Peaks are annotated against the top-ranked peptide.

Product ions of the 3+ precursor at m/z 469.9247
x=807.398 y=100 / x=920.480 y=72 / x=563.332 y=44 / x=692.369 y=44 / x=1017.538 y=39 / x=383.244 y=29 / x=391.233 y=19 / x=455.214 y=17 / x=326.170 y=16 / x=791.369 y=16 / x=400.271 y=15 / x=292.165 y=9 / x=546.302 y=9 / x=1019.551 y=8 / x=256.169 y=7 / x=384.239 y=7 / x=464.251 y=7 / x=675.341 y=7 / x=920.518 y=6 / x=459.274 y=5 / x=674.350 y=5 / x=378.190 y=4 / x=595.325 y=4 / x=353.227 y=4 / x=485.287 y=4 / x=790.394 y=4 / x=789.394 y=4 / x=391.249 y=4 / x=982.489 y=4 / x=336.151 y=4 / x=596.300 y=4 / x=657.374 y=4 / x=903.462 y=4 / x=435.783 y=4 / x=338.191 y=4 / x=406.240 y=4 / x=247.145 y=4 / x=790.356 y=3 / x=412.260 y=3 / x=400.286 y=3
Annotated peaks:
400.27 → y3 +PKR
563.33 → y4 +Y
692.37 → y5 +E
807.40 → y6 +D
920.48 → y7 +L
1017.54 → y8 +P
292.17 → b2 +YK
391.23 → b3 +V
383.24 → y3-17
546.30 → y4-17
674.35 → y5-18
675.34 → y5-17
789.39 → y6-18
903.46 → y7-17
464.25 → prec-17^3+
326.17 → int. PLD
455.21 → int. PLDE
790.39 → y6-18 isotope
Leading candidate: YKVPLDEYPKR, 0.99
Molecular formula: C66H102N16O18
Calculated monoisotopic mass: 1406.7558 Da
Precursor mass error: -2.5 ppm
Bonds covered: 7 of 10
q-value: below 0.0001
Source protein: Alpha-galactosidase (melA, P06720)
Location: 288-298
Taxon: Escherichia coli
Stretches of unproven order: Y1-K2, P9-R11

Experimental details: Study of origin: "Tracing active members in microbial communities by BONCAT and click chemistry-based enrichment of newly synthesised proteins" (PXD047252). Organisms in this study: Saccharomyces cerevisiae and Escherichia coli str. K-12 substr. W3110. Recorded for this sample: extract: newly synthesised protein eluate (amino acid-blocked streptavidin beads). Proteolysis was carried out with trypsin. Instrument: Bruker Daltonics timsTOF series.